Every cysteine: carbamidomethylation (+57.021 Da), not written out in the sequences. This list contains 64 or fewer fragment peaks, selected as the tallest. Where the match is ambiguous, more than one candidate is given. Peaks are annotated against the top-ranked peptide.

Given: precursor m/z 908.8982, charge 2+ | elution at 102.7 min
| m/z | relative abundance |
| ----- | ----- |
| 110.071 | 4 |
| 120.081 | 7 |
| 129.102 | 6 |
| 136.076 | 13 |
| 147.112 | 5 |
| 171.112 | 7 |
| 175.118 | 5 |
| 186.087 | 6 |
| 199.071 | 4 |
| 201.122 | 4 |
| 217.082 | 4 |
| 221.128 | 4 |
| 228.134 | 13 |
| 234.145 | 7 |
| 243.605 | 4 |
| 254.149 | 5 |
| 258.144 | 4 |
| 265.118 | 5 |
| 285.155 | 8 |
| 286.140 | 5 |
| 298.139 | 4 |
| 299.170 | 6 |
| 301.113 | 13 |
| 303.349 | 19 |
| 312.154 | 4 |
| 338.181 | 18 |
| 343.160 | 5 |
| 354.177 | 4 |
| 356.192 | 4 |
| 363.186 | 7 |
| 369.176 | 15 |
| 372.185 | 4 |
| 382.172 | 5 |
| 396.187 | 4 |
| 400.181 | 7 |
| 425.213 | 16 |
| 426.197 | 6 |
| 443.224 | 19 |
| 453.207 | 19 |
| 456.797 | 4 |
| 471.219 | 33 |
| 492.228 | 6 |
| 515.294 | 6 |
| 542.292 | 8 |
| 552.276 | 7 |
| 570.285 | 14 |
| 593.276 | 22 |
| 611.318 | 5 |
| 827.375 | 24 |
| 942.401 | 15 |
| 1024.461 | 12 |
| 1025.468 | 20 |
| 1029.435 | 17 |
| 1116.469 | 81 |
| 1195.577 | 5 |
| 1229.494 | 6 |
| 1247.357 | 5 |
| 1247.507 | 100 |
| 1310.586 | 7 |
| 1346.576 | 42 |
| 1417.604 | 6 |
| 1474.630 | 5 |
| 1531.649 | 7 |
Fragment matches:
* 147.112 = y1 +K
* 234.145 = y2 +S
* 363.186 = y3 +E
* 492.228 = y4 +E
* 593.276 = y5 +T
* 827.375 = y7 +SF
* 942.401 = y8 +D
* 1029.435 = y9 +S
* 1116.469 = y10 +S
* 1247.507 = y11 +M
* 1346.576 = y12 +V
* 1417.604 = y13 +A
* 1474.630 = y14 +G
* 1531.649 = y15 +G
* 286.140 = b3 +DGL
* 343.160 = b4 +G
* 400.181 = b5 +G
* 471.219 = b6 +A
* 570.285 = b7 +V
* 129.102 = y1-H2O
* 1229.494 = y11-H2O
* 382.172 = b5-H2O
* 453.207 = b6-H2O
* 552.276 = b7-H2O
* 258.144 = a3
* 372.185 = a5
* 443.224 = a6
* 542.292 = a7
* 171.112 = int GL
* 186.087 = int GGA
* 199.071 = int ES-H2O
* 217.082 = int ES
* 228.134 = int GLG
* 285.155 = int GLGG
* 299.170 = int LGGA
* 120.081 = imm F
Putative peptide: DGLGGAVMSSDSFTEESK
Chance of being right: 99%
Modifications: none
Molecular formula: C74H117N19O32S
Share of listed intensity explained: 72%
Bond coverage: 14 of 17

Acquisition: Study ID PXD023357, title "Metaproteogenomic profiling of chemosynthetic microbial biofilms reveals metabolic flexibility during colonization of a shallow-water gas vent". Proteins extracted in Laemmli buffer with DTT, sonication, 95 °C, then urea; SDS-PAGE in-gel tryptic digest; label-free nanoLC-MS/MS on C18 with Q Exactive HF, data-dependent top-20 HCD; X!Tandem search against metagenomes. The sample: organism: microbial mat metagenome (Epsilon- and Gammaproteobacteria); material: filamentous microbial biofilm; setting: shallow-water marine gas vent, about 3 m depth; extract: total protein, Laemmli buffer and urea, in-gel trypsin digest; method: label-free nanoLC-MS/MS, C18, Q Exactive HF, data-dependent acquisition. The peptides result from digestion with trypsin.